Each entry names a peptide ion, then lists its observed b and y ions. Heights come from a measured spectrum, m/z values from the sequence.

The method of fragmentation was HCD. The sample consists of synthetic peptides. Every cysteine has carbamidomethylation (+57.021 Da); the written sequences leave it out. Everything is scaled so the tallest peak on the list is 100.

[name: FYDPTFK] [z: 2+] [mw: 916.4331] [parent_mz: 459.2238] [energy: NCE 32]
m/z,intensité,attribution
147.113,9.9,y1
294.181,30.8,y2
311.139,5.4,b2
395.229,11.6,y3
426.166,4.0,b3
492.282,100.0,y4
607.309,32.4,y5
624.266,1.9,b5
770.372,27.8,y6
//

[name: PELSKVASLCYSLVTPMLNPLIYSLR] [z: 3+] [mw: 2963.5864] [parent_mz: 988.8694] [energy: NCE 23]
m/z,intensité,attribution
175.119,7.5,y1
227.103,5.0,b2
288.203,3.1,y2
340.187,6.7,b3
375.235,4.7,y3
427.219,4.7,b4
431.263,3.2,y7^2
538.298,13.3,y4
543.287,3.3,b10^2
555.314,6.1,b5
624.818,6.8,b11^2
651.382,4.1,y5
654.382,8.4,b6
658.873,60.8,y11^2
668.334,22.2,b12^2
709.397,40.5,y12^2
724.876,27.2,b13^2
774.411,36.1,b14^2
812.451,6.5,b8
824.934,52.7,b15^2
861.519,28.9,y7
873.461,5.2,b16^2
925.535,14.1,b9
975.562,26.0,y8
995.523,13.0,b18^2
1052.544,4.7,b19^2
1085.566,4.2,b10
1088.646,8.9,y9
1248.629,9.6,b11
1316.740,100.0,y11
1417.787,50.7,y12
1448.745,6.4,b13
1516.856,13.6,y13
1547.814,10.0,b14
1648.861,8.9,b15
//

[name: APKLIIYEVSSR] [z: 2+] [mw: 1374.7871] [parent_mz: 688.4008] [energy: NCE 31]
m/z,intensité,attribution
169.097,25.1,b2
175.119,6.6,y1
262.151,3.8,y2
297.192,36.7,b3
349.183,7.0,y3
410.276,73.7,b4
448.251,16.1,y4
523.360,36.3,b5
577.294,17.2,y5
604.356,28.4,y10^2
636.444,16.8,b6
652.882,25.7,y11^2
740.357,62.1,y6
799.508,3.5,b7
853.441,96.0,y7
928.550,2.0,b8
966.525,100.0,y8
1027.619,1.4,b9
1079.609,62.9,y9
1207.704,20.5,y10
1304.757,1.1,y11
//

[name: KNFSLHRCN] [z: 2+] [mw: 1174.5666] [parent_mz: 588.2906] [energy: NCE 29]
m/z,intensité,attribution
133.061,100.0,y1
293.091,82.3,y2
522.264,9.6,b8^2
883.490,28.2,b7
1043.520,18.7,b8
//

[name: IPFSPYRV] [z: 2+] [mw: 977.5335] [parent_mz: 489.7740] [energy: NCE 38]
m/z,intensité,attribution
118.086,20.2,y1
211.144,8.6,b2
267.655,3.6,y4^2
274.187,6.0,y2
433.232,6.3,y7^2
534.303,44.0,y4
621.336,100.0,y5
768.404,93.6,y6
865.457,33.9,y7
//

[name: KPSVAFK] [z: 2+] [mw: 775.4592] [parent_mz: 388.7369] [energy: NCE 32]
m/z,intensité,attribution
147.113,60.2,y1
226.155,9.0,b2
242.150,2.1,b5^2
294.181,35.9,y2
324.689,19.7,y6^2
365.218,32.6,y3
464.287,14.8,y4
483.293,8.5,b5
551.319,29.7,y5
630.361,12.2,b6
648.372,100.0,y6
//

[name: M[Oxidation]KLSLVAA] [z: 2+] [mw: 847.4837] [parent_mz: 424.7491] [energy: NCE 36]
m/z,intensité,attribution
161.092,100.0,y2
276.138,31.2,b2
389.222,21.5,b3
476.254,24.1,b4
589.338,57.6,b5
688.406,17.9,b6
//

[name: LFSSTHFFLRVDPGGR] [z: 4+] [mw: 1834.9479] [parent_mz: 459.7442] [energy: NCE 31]
m/z,intensité,attribution
175.119,5.4,y1
193.611,1.4,y4^2
232.140,2.0,y2
261.160,5.5,b2
289.162,0.8,y3
378.709,1.5,y7^2
386.215,100.0,y4
434.235,18.0,y11^3
435.251,3.3,y8^2
467.918,9.1,y12^3
496.928,8.2,y13^3
501.242,1.2,y5
508.785,13.2,y9^2
525.939,40.1,y14^3
574.962,15.8,y15^3
582.320,31.7,y10^2
600.310,1.2,y6
650.849,14.3,y11^2
701.373,7.3,y12^2
744.889,9.5,y13^2
788.405,7.5,y14^2
//

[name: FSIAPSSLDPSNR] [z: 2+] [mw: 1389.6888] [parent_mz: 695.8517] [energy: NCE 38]
m/z,intensité,attribution
175.119,4.7,y1
235.108,13.7,b2
289.162,0.8,y2
348.192,4.2,b3
376.194,0.6,y3
419.229,1.3,b4
438.215,0.7,y8^2
473.247,100.0,y4
486.741,4.0,y9^2
522.259,0.5,y10^2
588.274,3.6,y5
701.358,1.9,y6
788.390,4.3,y7
875.422,7.4,y8
972.474,26.5,y9
1043.512,5.7,y10
1156.596,0.9,y11
1243.628,0.4,y12
//

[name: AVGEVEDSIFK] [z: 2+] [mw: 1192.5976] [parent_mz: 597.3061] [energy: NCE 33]
m/z,intensité,attribution
147.113,18.3,y1
171.113,34.1,b2
228.134,12.8,b3
294.181,25.7,y2
357.177,6.5,b4
407.265,5.4,y3
419.221,2.0,y7^2
494.297,17.1,y4
609.324,14.8,y5
738.367,31.3,y6
837.435,35.8,y7
966.478,8.4,y8
1023.499,100.0,y9
//

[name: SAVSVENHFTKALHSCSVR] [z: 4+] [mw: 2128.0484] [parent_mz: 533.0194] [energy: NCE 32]
m/z,intensité,attribution
159.076,36.8,b2
175.119,12.9,y1
258.145,4.4,b3
345.177,2.0,b4
373.174,17.1,y6^2
429.716,4.6,y7^2
465.235,5.5,y8^2
481.582,5.6,y12^3
519.597,13.6,y13^3
521.250,6.9,y4
529.282,3.8,y9^2
562.611,14.4,y14^3
579.806,8.9,y10^2
590.286,2.8,b16^3
595.634,20.9,y15^3
608.282,29.7,y5
619.297,18.5,b17^3
624.644,100.0,y16^3
636.323,3.4,b12^2
652.320,10.0,b18^3
653.340,17.0,y11^2
657.667,39.2,y17^3
681.346,4.3,y18^3
721.870,14.8,y12^2
745.341,15.6,y6
778.891,9.8,y13^2
843.412,15.3,y14^2
858.425,4.9,y7
892.947,4.5,y15^2
929.462,5.0,y8
936.463,6.9,y16^2
1158.605,3.5,y10
//

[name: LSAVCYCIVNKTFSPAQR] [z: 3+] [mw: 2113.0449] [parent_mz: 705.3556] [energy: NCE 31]
m/z,intensité,attribution
175.119,3.8,y1
201.123,11.5,b2
272.160,5.9,b3
471.267,5.9,y4
558.299,9.3,y5
705.349,100.0,b12^2
705.368,100.0,y6
710.872,7.0,y12^2
792.404,10.1,y13^2
806.416,10.0,y7
872.419,29.2,y14^2
921.953,10.6,y15^2
934.510,4.2,y8
957.472,12.9,y16^2
1000.988,12.0,y17^2
1048.553,6.0,y9
1147.622,4.6,y10
//

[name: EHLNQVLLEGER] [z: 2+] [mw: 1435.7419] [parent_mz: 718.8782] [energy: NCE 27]
m/z,intensité,attribution
175.119,9.8,y1
267.109,95.8,b2
304.162,2.2,y2
361.183,29.7,y3
361.185,29.7,b6^2
380.193,57.2,b3
490.226,26.2,y4
494.236,11.3,b4
585.828,1.4,y10^2
603.310,37.1,y5
622.294,13.8,b5
654.357,46.2,y11^2
716.394,67.5,y6
721.363,17.4,b6
815.462,42.8,y7
834.447,9.9,b7
943.521,34.5,y8
947.531,6.4,b8
1057.564,100.0,y9
1076.573,6.2,b9
1170.648,98.6,y10
1262.638,2.4,b11
//

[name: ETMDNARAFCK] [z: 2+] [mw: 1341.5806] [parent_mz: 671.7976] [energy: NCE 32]
m/z,intensité,attribution
147.113,55.7,y1
231.098,45.4,b2
307.143,94.9,y2
409.677,2.4,b7^2
433.719,60.6,y7^2
454.212,20.4,y3
477.165,2.6,b4
491.232,23.3,y8^2
525.249,25.9,y4
556.752,73.0,y9^2
591.208,3.7,b5
607.276,67.5,y10^2
681.350,27.8,y5
752.387,33.2,y6
818.346,17.5,b7
866.430,69.9,y7
889.383,16.6,b8
981.457,100.0,y8
1036.452,38.5,b9
1112.498,96.2,y9
1196.482,22.7,b10
1213.545,12.7,y10
//